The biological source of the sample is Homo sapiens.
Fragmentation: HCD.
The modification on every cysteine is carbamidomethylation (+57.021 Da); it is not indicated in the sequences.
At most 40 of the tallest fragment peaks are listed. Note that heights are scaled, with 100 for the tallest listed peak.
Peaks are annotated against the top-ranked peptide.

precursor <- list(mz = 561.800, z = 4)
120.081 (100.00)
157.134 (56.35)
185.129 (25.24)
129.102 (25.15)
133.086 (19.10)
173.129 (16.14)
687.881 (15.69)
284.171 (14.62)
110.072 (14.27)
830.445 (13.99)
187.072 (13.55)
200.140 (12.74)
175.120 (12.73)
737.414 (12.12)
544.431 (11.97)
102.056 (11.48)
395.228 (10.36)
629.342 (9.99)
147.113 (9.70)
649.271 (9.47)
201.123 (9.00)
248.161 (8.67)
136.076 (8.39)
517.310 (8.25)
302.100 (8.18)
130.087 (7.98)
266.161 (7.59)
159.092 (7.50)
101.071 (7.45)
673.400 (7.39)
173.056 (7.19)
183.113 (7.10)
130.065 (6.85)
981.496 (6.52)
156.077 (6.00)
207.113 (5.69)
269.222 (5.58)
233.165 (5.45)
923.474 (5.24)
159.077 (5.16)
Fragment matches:
mz,ion
102.056,imm E
110.072,imm H
120.081,imm F
129.102,y1-18
130.087,y1-17
147.113,y1
157.134,a2
159.077,internal GE-28
173.129,internal VT-28
183.113,internal VT-18
185.129,b2
187.072,internal GE
201.123,internal VT
248.161,y2
395.228,y3
629.342,y5
687.881,y11^2
737.414,y12^2
830.445,y14^2
923.474,y16^2
Sequence: ALVNGEGEVTDFLRLPHFTK isolated at M+1
Estimated confidence: 50%
Alternative assignments: ALVN(deam)GEGEVTDFLRLPHFTK [40%]
Source protein: Transcription elongation factor SPT6 (SUPT6H, Q7KZ85)
Protein positions: 797-816
Species: Homo sapiens
Measured neutral mass: 2243.171 Da (M+1 peak)